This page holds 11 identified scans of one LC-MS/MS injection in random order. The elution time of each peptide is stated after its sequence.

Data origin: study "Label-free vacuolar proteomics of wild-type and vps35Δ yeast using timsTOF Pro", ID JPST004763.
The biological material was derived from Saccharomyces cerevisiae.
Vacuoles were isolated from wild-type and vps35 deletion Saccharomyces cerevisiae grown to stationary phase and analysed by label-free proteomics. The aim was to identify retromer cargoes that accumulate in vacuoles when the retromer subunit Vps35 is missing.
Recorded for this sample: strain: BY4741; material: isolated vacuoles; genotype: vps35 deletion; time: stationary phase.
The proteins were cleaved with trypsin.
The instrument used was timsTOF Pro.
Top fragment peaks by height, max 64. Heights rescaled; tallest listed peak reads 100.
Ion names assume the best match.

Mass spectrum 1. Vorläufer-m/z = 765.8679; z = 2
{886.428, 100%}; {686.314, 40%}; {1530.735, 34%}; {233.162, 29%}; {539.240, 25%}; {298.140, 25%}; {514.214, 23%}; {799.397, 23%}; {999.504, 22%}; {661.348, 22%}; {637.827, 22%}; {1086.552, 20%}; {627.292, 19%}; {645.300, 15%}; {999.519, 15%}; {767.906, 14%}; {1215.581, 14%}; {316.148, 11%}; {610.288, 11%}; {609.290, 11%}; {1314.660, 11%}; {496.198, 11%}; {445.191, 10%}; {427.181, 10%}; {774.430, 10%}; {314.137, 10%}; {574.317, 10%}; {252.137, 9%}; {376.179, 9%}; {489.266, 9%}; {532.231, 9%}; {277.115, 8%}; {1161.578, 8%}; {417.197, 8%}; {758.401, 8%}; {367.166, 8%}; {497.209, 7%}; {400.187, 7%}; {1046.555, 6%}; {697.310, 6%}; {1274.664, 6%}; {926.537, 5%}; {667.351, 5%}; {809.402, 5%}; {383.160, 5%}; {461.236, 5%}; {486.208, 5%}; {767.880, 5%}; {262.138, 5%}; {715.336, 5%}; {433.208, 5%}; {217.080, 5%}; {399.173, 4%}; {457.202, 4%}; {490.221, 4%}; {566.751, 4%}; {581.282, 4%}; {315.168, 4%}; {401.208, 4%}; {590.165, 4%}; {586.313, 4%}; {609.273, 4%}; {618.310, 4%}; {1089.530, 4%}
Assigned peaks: [(262.138, "y2+ +DK"), (376.179, "y3+ +N"), (539.240, "y4+ +Y"), (686.314, "y5+ +F"), (799.397, "y6+ +L"), (886.428, "y7+ +S"), (999.519, "y8+ +I"), (1086.552, "y9+ +S"), (1215.581, "y10+ +E"), (1314.660, "y11+ +V"), (217.080, "b2+ +ES"), (316.148, "b3+ +V"), (445.191, "b4+ +E"), (532.231, "b5+ +S"), (645.300, "b6+ +I"), (298.140, "b3-H2O+"), (427.181, "b4-H2O+"), (514.214, "b5-H2O+"), (627.292, "b6-H2O+"), (417.197, "a4+"), (1530.735, "precursor+")]
Best match: ESVESISLFYNDK
Match confidence: very strong, 99%
Elution time: 18.9 minutes

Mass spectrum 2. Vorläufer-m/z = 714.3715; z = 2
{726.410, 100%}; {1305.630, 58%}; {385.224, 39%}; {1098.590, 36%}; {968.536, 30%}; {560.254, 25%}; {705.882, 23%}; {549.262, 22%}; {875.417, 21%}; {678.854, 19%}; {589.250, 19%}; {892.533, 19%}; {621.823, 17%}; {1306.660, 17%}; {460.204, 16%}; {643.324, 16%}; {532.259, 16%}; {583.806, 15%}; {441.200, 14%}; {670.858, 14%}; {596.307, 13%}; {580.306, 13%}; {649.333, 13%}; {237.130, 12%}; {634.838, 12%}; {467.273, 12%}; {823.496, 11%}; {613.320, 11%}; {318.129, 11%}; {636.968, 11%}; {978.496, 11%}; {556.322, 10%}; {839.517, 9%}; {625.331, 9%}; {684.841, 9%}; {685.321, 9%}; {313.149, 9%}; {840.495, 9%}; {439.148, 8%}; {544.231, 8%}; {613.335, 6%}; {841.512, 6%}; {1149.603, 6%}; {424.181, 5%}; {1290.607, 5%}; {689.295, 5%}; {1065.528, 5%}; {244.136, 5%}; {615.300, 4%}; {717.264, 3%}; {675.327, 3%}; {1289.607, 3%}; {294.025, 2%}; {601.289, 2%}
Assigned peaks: [(385.224, "y3+ +HTK"), (613.335, "y5+ +EV"), (726.410, "y6+ +L"), (968.536, "y8+ +EI"), (643.324, "y11++ +TSE"), (678.854, "y12++ +A"), (460.204, "b5+"), (589.250, "b6+ +E"), (596.307, "y5-NH3+"), (583.806, "y10-H2O++"), (313.149, "b4-H2O+"), (318.129, "internal TSE")]
Best match: AATSEEILEVHTK
Match confidence: very strong, 99%
Elution time: 12.2 minutes

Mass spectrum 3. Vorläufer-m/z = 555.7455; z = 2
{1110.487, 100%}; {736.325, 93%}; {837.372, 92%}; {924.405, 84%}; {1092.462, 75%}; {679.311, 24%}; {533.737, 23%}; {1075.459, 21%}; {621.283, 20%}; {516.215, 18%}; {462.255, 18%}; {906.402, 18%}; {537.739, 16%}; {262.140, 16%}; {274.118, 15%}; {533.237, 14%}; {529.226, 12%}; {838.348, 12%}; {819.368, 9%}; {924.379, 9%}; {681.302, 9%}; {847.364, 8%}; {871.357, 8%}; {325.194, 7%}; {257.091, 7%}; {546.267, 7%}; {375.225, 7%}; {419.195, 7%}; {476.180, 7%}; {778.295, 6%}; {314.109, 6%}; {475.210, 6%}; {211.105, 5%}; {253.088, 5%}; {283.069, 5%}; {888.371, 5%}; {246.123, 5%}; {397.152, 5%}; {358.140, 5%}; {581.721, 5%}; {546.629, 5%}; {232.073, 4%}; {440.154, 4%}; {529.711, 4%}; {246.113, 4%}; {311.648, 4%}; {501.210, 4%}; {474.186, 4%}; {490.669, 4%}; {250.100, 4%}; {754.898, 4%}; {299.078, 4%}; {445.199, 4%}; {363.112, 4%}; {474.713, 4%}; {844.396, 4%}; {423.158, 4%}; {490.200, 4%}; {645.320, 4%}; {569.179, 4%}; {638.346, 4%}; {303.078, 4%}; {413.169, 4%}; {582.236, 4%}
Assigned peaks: [(262.140, "y2+ +DK"), (375.225, "y3+ +I"), (462.255, "y4+ +S"), (311.648, "y5++ +C(cam)"), (679.311, "y6+ +G"), (736.325, "y7+ +G"), (837.372, "y8+ +T"), (419.195, "y8++"), (924.405, "y9+ +S"), (274.118, "b2+ +WS"), (819.368, "y8-H2O+"), (906.402, "y9-H2O+"), (246.123, "a2+"), (1110.487, "precursor+"), (476.180, "internal C(cam)SID")]
Best match: WSTGGC(cam)SIDK
Match confidence: very strong, 99%
Elution time: 9.9 minutes

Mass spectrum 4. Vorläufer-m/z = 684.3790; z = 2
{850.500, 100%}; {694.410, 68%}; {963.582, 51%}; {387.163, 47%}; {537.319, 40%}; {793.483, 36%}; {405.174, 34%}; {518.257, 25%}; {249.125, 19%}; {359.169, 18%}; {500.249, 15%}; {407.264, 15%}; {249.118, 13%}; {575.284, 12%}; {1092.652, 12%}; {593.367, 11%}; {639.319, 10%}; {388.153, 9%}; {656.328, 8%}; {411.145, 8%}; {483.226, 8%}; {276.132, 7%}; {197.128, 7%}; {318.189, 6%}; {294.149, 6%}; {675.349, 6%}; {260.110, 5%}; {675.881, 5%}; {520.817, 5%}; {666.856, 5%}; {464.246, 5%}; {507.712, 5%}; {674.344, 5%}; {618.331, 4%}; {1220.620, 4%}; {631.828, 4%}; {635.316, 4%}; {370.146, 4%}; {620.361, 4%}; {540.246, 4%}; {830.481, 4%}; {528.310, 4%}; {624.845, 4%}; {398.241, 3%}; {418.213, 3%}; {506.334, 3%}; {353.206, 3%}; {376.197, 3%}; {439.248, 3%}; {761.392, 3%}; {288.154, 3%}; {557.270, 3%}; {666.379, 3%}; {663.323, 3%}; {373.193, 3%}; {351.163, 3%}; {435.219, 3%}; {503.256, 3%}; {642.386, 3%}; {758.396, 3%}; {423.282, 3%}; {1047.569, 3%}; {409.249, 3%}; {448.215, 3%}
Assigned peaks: [(407.264, "y3+ +FIK"), (506.334, "y4+ +V"), (593.367, "y5+ +S"), (694.410, "y6+ +T"), (793.483, "y7+ +V"), (850.500, "y8+ +G"), (963.582, "y9+ +L"), (405.174, "b3+ +EFQ"), (518.257, "b4+ +L"), (575.284, "b5+ +G"), (674.344, "b6+ +V"), (537.319, "y10-H2O++"), (387.163, "b3-H2O+"), (388.153, "b3-NH3+"), (500.249, "b4-H2O+"), (557.270, "b5-H2O+"), (656.328, "b6-H2O+"), (249.125, "a2+"), (675.881, "precursor-NH3++"), (276.132, "internal FQ"), (288.154, "internal VTS"), (398.241, "internal QLGV"), (435.219, "internal TSVF")]
Best match: EFQLGVTSVFIK
Match confidence: very strong, 99%
Elution time: 22.7 minutes

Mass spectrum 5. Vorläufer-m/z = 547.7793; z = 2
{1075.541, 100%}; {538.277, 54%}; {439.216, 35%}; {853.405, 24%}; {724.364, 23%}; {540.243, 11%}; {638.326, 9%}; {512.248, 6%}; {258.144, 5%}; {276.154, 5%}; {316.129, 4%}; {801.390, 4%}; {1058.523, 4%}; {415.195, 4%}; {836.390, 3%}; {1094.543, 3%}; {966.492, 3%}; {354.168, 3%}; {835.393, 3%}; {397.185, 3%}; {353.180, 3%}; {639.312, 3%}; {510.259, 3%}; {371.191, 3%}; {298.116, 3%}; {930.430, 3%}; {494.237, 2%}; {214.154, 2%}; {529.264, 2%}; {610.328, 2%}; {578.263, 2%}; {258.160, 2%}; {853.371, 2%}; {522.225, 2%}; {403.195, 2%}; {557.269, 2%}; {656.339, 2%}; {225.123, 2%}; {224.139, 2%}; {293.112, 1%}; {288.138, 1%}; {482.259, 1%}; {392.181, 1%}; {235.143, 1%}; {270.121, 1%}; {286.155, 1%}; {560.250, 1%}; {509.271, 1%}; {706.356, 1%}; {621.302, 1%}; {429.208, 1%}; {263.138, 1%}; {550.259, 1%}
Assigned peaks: [(276.154, "y2+ +EK"), (439.216, "y3+ +Y"), (724.364, "y5+ +WV"), (853.405, "y6+ +E"), (966.492, "y7+ +L"), (371.191, "b3+ +QLE"), (557.269, "b4+ +W"), (656.339, "b5+ +V"), (258.144, "y2-H2O+"), (706.356, "y5-H2O+"), (835.393, "y6-H2O+"), (224.139, "b2-H2O+"), (225.123, "b2-NH3+"), (353.180, "b3-H2O+"), (354.168, "b3-NH3+"), (540.243, "b4-NH3+"), (638.326, "b5-H2O+"), (639.312, "b5-NH3+"), (801.390, "b6-H2O+"), (930.430, "b7-H2O+"), (214.154, "a2+"), (1094.543, "precursor+"), (235.143, "internal VY-CO"), (258.160, "internal WV-CO"), (263.138, "internal VY"), (286.155, "internal WV"), (293.112, "internal YE"), (298.116, "internal EW-H2O"), (316.129, "internal EW"), (392.181, "internal VYE"), (397.185, "internal EWV-H2O"), (415.195, "internal EWV"), (429.208, "internal LEW"), (578.263, "internal EWVY"), (836.390, "y6-H2O+ isotope")]
Best match: QLEWVYEK
Match confidence: very strong, 99%
Elution time: 15.9 minutes

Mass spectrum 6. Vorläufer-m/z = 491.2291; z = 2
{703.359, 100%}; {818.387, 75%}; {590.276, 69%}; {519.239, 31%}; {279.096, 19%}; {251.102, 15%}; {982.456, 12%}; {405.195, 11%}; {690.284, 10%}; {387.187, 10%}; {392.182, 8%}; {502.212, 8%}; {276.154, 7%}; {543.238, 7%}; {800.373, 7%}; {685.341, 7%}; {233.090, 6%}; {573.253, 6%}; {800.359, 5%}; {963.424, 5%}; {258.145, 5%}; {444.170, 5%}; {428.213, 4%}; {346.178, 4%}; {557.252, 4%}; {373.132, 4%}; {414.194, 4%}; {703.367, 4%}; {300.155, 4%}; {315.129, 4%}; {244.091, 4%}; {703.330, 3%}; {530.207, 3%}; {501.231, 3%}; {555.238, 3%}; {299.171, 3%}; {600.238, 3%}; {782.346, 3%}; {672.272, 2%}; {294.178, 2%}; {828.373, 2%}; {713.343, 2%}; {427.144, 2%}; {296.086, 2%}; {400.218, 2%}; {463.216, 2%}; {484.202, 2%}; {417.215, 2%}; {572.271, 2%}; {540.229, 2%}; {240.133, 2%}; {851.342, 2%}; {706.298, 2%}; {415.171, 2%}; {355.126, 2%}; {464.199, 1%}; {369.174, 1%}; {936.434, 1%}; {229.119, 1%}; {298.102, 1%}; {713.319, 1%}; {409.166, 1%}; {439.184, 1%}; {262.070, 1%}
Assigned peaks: [(276.154, "y2+ +EK"), (405.195, "y3+ +E"), (519.239, "y4+ +N"), (590.276, "y5+ +A"), (703.359, "y6+ +L"), (818.387, "y7+ +D"), (279.096, "b2+ +YD"), (392.182, "b3+ +L"), (463.216, "b4+ +A"), (706.298, "b6+ +NE"), (258.145, "y2-H2O+"), (387.187, "y3-H2O+"), (501.231, "y4-H2O+"), (502.212, "y4-NH3+"), (572.271, "y5-H2O+"), (573.253, "y5-NH3+"), (800.373, "y7-H2O+"), (251.102, "a2+"), (229.119, "internal DL"), (244.091, "internal NE"), (299.171, "internal LAN"), (300.155, "internal DLA"), (315.129, "internal ANE"), (355.126, "internal NEE-H2O"), (373.132, "internal NEE"), (414.194, "internal DLAN"), (428.213, "internal LANE"), (444.170, "internal ANEE")]
Best match: YDLANEEK
Match confidence: very strong, 99%
Elution time: 8.9 minutes

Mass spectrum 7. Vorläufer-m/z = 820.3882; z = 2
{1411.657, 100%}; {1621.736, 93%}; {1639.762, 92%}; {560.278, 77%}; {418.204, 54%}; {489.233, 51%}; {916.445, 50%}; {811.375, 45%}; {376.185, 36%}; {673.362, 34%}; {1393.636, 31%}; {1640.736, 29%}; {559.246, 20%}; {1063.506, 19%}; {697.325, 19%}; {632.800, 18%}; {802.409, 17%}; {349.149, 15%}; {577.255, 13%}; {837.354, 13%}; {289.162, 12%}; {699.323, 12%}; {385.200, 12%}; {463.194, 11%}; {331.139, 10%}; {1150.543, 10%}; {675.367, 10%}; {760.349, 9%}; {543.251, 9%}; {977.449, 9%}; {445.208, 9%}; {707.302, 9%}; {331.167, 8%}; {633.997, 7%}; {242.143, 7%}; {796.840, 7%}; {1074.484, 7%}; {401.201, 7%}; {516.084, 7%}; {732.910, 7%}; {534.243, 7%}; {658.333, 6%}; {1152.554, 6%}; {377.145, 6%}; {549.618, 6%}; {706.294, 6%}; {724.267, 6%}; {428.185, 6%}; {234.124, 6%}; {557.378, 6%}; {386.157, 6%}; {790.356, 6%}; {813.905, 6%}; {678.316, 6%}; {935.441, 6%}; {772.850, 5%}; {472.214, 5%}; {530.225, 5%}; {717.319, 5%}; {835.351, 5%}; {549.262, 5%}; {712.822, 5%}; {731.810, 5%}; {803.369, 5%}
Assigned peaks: [(289.162, "y2+ +NR"), (418.204, "y3+ +E"), (560.278, "y5+ +AA"), (673.362, "y6+ +L"), (802.409, "y7+ +E"), (916.445, "y8+ +N"), (1063.506, "y9+ +F"), (1150.543, "y10+ +S"), (632.800, "y11++ +N"), (1411.657, "y12+ +F"), (376.185, "b3+ +DIF"), (577.255, "b5+ +NS"), (543.251, "y5-NH3+"), (1393.636, "y12-H2O+"), (697.325, "y12-H2O++"), (472.214, "b4-H2O+"), (559.246, "b5-H2O+"), (707.302, "b6-NH3+"), (549.262, "a5+"), (811.375, "precursor-H2O++"), (1639.762, "precursor+"), (331.139, "internal FNS-H2O"), (349.149, "internal FNS"), (463.194, "internal NSFN")]
Best match: DIFNSFNELAAENR
Match confidence: very strong, 99%
Elution time: 21.6 minutes

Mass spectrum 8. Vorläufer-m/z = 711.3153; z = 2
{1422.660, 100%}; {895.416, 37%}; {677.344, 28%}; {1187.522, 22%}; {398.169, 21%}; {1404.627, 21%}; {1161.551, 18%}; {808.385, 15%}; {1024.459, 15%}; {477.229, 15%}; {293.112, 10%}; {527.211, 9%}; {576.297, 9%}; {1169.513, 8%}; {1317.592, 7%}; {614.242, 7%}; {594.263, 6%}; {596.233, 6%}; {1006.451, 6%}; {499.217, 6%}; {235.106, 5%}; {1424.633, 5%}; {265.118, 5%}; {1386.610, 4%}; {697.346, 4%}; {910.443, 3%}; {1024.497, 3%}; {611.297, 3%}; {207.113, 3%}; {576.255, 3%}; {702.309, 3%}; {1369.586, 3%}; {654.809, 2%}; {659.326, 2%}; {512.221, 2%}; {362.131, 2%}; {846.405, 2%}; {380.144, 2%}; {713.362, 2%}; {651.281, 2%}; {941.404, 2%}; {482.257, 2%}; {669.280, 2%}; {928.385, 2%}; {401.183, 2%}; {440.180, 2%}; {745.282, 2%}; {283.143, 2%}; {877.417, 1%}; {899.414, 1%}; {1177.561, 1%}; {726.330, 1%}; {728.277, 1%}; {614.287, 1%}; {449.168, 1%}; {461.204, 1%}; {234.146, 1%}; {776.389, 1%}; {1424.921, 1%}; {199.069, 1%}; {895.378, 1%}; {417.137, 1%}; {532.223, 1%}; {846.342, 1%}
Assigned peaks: [(234.146, "y2+ +SK"), (477.229, "y4+ +DQ"), (576.297, "y5+ +V"), (677.344, "y6+ +T"), (808.385, "y7+ +M"), (895.416, "y8+ +S"), (1024.459, "y9+ +E"), (1187.522, "y10+ +Y"), (594.263, "y10++"), (235.106, "b2+ +SF"), (398.169, "b3+ +Y"), (527.211, "b4+ +E"), (614.242, "b5+ +S"), (745.282, "b6+ +M"), (1006.451, "y9-H2O+"), (1169.513, "y10-H2O+"), (596.233, "b5-H2O+"), (207.113, "a2+"), (499.217, "a4+"), (702.309, "precursor-H2O++"), (265.118, "internal YE-CO"), (293.112, "internal YE"), (362.131, "internal YES-H2O"), (380.144, "internal YES"), (440.180, "internal FYE"), (449.168, "internal ESMT")]
Best match: SFYESMTVDQSK
Match confidence: very strong, 99%
Elution time: 13.8 minutes

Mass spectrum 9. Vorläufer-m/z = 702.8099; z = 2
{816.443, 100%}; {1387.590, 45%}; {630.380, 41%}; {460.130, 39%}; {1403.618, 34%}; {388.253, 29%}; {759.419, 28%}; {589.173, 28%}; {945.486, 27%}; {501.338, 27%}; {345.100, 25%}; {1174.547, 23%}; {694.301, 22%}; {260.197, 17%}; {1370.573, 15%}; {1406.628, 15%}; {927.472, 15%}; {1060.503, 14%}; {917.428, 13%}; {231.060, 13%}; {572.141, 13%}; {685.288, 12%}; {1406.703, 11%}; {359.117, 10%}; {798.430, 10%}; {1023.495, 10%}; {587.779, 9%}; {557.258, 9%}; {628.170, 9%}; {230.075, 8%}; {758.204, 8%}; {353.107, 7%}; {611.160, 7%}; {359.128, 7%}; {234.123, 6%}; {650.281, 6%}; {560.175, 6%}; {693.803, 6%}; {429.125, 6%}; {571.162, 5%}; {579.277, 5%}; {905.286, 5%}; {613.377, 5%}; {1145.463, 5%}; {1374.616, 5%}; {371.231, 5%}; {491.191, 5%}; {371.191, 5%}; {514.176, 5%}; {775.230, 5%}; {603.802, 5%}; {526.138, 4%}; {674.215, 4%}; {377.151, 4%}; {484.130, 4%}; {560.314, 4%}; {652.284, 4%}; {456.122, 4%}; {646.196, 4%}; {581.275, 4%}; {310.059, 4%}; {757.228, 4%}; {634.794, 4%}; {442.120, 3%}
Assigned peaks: [(260.197, "y2+ +LK"), (388.253, "y3+ +Q"), (501.338, "y4+ +L"), (630.380, "y5+ +E"), (759.419, "y6+ +E"), (816.443, "y7+ +G"), (945.486, "y8+ +E"), (1060.503, "y9+ +D"), (1174.547, "y10+ +N"), (587.779, "y10++"), (231.060, "b2+ +DD"), (345.100, "b3+ +N"), (460.130, "b4+ +D"), (589.173, "b5+ +E"), (646.196, "b6+ +G"), (775.230, "b7+ +E"), (371.231, "y3-NH3+"), (798.430, "y7-H2O+"), (927.472, "y8-H2O+"), (579.277, "y10-NH3++"), (442.120, "b4-H2O+"), (571.162, "b5-H2O+"), (572.141, "b5-NH3+"), (628.170, "b6-H2O+"), (757.228, "b7-H2O+"), (758.204, "b7-NH3+"), (693.803, "precursor-H2O++"), (694.301, "precursor-NH3++"), (230.075, "internal DN"), (359.117, "internal NDE"), (371.191, "internal ELQ")]
Best match: DDNDEGEELQLK
Match confidence: very strong, 99%
Elution time: 12.4 minutes

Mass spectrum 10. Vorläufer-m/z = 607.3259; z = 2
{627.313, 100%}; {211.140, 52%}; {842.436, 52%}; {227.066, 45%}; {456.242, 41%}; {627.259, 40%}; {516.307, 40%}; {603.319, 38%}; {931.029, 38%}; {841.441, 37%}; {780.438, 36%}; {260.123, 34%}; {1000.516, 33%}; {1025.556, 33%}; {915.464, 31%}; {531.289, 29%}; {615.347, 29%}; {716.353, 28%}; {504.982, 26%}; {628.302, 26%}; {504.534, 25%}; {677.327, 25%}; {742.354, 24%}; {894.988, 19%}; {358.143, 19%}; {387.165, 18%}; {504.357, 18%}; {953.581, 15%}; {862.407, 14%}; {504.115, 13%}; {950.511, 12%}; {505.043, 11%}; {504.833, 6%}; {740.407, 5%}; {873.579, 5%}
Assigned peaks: [(627.313, "y5+"), (740.407, "y6+ +L"), (841.441, "y7+ +T"), (1025.556, "y9+ +AI"), (260.123, "b3+ +TSA"), (456.242, "b5-H2O+")]
Best match: TSAITLGEFFK
Match confidence: very strong, 99%
Elution time: 22.0 minutes

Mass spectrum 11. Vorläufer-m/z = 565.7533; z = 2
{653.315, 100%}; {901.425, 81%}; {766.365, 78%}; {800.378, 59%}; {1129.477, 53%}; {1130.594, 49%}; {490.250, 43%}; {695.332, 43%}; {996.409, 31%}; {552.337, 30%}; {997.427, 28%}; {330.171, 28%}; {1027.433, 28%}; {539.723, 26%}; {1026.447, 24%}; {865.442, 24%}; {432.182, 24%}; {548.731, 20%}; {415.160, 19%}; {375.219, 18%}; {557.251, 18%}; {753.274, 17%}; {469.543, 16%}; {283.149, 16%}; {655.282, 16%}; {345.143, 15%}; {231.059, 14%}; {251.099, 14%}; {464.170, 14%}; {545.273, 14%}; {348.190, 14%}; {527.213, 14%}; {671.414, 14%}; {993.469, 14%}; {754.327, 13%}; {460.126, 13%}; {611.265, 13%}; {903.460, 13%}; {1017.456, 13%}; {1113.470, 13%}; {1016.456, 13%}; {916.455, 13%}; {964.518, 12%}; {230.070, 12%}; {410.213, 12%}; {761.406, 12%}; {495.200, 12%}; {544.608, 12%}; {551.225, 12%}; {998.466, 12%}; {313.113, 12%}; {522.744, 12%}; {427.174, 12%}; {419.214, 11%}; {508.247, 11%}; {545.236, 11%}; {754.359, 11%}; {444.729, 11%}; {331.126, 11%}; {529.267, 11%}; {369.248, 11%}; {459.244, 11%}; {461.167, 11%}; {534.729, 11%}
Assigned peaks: [(375.219, "y3+ +EVK"), (490.250, "y4+ +D"), (653.315, "y5+ +Y"), (800.378, "y6+ +F"), (901.425, "y7+ +T"), (1016.456, "y8+ +D"), (331.126, "b3+ +NDT"), (998.466, "y8-H2O+"), (313.113, "b3-H2O+"), (461.167, "b4-NH3+"), (557.251, "precursor-NH3++"), (527.213, "internal DTFY"), (1017.456, "y8+ isotope")]
Best match: NDTFYDEVK
Match confidence: very strong, 99%
Elution time: 12.7 minutes